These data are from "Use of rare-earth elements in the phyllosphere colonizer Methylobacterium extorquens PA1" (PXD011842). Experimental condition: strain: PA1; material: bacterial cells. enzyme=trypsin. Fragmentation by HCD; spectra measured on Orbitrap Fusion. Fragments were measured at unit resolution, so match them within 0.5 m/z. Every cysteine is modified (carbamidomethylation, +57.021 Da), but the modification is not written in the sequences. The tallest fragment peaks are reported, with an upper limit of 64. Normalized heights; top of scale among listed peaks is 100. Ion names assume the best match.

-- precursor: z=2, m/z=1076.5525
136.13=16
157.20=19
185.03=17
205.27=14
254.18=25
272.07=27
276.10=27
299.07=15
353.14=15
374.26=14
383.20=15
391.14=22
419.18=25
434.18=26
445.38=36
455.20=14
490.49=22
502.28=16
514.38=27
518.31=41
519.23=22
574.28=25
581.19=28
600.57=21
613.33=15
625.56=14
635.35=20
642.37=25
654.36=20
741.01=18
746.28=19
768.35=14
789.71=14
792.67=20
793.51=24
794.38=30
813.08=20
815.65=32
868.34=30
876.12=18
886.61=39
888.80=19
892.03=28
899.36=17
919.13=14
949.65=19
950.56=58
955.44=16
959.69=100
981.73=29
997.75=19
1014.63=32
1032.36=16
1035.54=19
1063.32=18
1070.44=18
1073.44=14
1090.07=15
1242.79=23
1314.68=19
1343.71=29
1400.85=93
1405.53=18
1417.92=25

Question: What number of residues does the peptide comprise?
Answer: 21 residues in total.

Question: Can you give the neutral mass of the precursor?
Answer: Applying (m/z − 1.00728) × 2 yields 2151.090 Da.

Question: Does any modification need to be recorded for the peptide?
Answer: Modifications to report: none.

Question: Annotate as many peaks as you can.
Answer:
374.26	y4
445.38	y5 +A
574.28	y6 +E
815.65	y8 +QL
886.61	y9 +A
1014.63	y10 +Q
1242.79	y12 +DL
1343.71	y13 +T
1400.85	y14 +G
959.69	y19(2+)
419.18	b4
950.56	y19-18(2+)
635.35	b6-18
136.13	immonium Y

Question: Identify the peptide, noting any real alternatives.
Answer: AYPSSFVGTDLQAQLEAAGVK, confident, 99%

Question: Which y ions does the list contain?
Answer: y4, y5, y6, y8, y9, y10, y12, y13, y14 and y19.